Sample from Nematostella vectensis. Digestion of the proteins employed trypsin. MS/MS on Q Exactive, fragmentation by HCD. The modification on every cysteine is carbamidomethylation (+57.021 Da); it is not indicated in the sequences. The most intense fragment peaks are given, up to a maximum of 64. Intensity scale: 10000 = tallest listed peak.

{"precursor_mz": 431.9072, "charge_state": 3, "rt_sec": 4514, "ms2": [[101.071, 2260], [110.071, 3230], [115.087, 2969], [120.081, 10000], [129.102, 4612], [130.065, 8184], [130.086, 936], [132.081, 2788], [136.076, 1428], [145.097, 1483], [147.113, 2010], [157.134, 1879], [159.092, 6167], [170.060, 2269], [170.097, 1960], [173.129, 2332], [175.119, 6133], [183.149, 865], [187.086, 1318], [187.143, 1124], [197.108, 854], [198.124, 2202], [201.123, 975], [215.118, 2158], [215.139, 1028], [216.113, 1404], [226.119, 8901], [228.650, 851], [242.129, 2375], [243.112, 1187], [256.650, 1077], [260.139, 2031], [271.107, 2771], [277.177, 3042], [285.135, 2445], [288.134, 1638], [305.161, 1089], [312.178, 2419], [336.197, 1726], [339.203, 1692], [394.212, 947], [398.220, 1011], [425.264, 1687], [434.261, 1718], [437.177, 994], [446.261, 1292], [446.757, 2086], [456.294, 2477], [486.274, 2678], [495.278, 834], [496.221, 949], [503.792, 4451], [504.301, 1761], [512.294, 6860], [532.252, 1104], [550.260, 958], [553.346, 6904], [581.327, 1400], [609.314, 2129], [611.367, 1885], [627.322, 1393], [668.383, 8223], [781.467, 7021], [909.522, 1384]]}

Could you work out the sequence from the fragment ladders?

The precursor at m/z 431.9072 with charge 3+ has a neutral mass of 1292.700 Da.

y fragments, read from the C-terminus, starting with one water and one proton (19.018):
y1 175.119: +156.101 = R
y2 312.178: +137.059 = H
y3 425.264: +113.086 = L/I
y4 512.294: +87.030 = S
y5 611.367: +99.073 = V
y6 668.383: +57.016 = G
y7 781.467: +113.084 = L/I
y8 909.522: +128.055 = Q
The whole peptide (MH+) lies 384.19 above the last y ion, matching an unassigned stretch

The steps fix {384.19}QLGVSLHR, where a mass stands for residues that they leave open. Mass does not tell L from I, so L stands for either.

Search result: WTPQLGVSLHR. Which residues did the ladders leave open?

- WTP: calculated 384.180, observed 384.19
Its calculated mass is 1292.699 Da, and the precursor gives 1292.700.

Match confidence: 99%
Explained peaks: 101.071 immonium Q, 110.071 immonium H, 159.092 immonium W, 175.119 y1, 256.650 y4++, 260.139 a2, 288.134 b2, 312.178 y2, 336.197 y9+++, 339.203 internal PQL, 425.264 y3, 446.261 y8-H2O++, 446.757 y8-NH3++, 495.278 y9-NH3++, 496.221 b4-NH3, 503.792 y9++, 512.294 y4, 611.367 y5, 668.383 y6, 781.467 y7, 909.522 y8